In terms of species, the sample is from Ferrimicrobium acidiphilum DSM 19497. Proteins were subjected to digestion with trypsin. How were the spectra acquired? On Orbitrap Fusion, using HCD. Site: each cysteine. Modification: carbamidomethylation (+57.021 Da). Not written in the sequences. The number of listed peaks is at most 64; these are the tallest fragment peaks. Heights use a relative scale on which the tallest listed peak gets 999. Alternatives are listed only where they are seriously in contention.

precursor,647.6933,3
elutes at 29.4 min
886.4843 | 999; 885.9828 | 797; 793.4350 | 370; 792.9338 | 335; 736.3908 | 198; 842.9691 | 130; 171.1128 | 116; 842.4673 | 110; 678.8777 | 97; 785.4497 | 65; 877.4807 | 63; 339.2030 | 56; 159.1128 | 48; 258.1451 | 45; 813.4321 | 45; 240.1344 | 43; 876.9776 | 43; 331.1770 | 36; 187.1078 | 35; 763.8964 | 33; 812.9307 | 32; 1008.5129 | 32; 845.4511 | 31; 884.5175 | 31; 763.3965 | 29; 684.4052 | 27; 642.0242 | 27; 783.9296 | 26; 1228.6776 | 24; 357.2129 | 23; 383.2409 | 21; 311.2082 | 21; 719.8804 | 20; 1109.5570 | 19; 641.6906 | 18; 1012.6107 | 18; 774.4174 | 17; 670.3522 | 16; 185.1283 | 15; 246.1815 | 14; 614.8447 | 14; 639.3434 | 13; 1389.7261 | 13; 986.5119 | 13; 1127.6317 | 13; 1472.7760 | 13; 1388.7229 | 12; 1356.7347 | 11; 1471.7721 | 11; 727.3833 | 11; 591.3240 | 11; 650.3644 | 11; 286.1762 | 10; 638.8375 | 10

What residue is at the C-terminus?
K, lysine.

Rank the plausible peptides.
AVSVIN(deam)GATDKVTSTLHVK (99%)

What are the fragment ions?
886.4843 is y17^2+i, 885.9828 is y17^2, 793.4350 is y15^2+i, 792.9338 is y15^2, 736.3908 is y14^2, 842.9691 is y16^2+i, 171.1128 is b2, 842.4673 is y16^2, 678.8777 is y13^2, 785.4497 is y7, 877.4807 is y17-H2O^2+i, 339.2030 is b4-H2O, 159.1128 is int VS-CO, 258.1451 is b3, 240.1344 is b3-H2O, 876.9776 is y17-H2O^2, 187.1078 is int VS, 884.5175 is y8, 684.4052 is y6, 642.0242 is prec-NH3^3, 783.9296 is y15-H2O^2, 1228.6776 is y11, 357.2129 is b4, 383.2409 is y3, 641.6906 is prec-H2O^3, 1012.6107 is y9, 246.1815 is y2, 614.8447 is y11^2, 1127.6317 is y10, 1472.7760 is y14+i, 1356.7347 is y13, 1471.7721 is y14, 727.3833 is y14-H2O^2, 650.3644 is y12^2, 286.1762 is int VSV

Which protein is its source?
YncE family protein (FEAC_11740, A0A0D8FUT1), residues 289 to 307.